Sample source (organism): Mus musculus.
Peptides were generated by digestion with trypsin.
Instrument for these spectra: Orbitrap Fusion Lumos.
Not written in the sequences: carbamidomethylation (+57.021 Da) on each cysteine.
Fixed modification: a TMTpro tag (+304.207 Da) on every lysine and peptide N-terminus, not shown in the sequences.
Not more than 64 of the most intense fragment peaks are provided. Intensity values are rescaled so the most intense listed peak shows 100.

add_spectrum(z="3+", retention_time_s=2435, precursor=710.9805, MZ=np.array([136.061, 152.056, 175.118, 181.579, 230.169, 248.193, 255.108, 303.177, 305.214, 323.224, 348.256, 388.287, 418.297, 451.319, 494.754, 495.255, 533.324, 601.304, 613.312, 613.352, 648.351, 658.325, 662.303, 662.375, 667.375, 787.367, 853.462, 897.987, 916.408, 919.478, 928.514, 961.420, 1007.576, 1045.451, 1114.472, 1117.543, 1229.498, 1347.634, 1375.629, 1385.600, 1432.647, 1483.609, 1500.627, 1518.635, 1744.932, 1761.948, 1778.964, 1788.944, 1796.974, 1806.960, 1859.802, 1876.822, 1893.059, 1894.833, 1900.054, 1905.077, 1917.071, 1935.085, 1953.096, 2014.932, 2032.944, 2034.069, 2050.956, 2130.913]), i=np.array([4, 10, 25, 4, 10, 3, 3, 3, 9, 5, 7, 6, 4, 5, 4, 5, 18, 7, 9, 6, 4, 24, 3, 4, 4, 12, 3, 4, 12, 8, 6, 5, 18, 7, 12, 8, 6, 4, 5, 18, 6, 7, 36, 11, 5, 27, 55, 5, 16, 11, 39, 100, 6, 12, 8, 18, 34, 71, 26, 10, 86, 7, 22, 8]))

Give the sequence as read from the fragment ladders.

Neutral precursor mass: 2129.920 Da, from m/z 710.9805 at charge 3+.

The y ladder begins at 19.018 (water plus a proton) and is read from the C-terminus:
y1 175.118: +156.100 = R
y2 303.177: +128.059 = Q
y? 601.304: +298.127 = a stretch of undetermined residues
y? 658.325: +57.021 = G
y? 787.367: +129.042 = E
y? 916.408: +129.041 = E
y? 1045.451: +129.043 = E
From the final y ion to the whole peptide (MH+): 1085.48 = a stretch of undetermined residues

The b ladder begins at 1.007 (a proton) and is read from the N-terminus:
b1 418.297: +417.290 = L/I with the terminal +304.21
b2 533.324: +115.027 = D
b3 648.351: +115.027 = D
b5 919.478: +271.127 = possibly D + R

The complement of y 1045.451 lies 167.01 from b 919.478: S(+79.97)

That gives LDD<gap 271.127>S(+79.97)EEEG<gap 298.127>QR; these steps do not settle the rest. I and L are not distinguished.

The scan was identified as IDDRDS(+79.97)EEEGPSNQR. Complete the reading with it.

- RD: calculated 271.128, observed 271.127
- PSN: calculated 298.128, observed 298.127
Whole peptide: calculated 2129.919 Da, measured 2129.920.

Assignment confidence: 99%
Peak assignments: y13-H3PO4 at 1500.627, y1 at 175.118, y6 at 658.325, y12-H3PO4 at 1385.600, b2 at 533.324, y8 at 916.408, y10-H3PO4 at 1114.472, y7 at 787.367, tag ion at 305.214, b5 at 919.478, parent at 2130.913, b7-H3PO4 at 1117.543, y5 at 601.304, y9 at 1045.451, y11-H3PO4 at 1229.498, b10-H3PO4 at 1432.647, b9-H3PO4 at 1375.629, b6-H3PO4++ 13C at 495.255, b1 at 418.297, b6-H3PO4++ at 494.754, b3 at 648.351, y2 at 303.177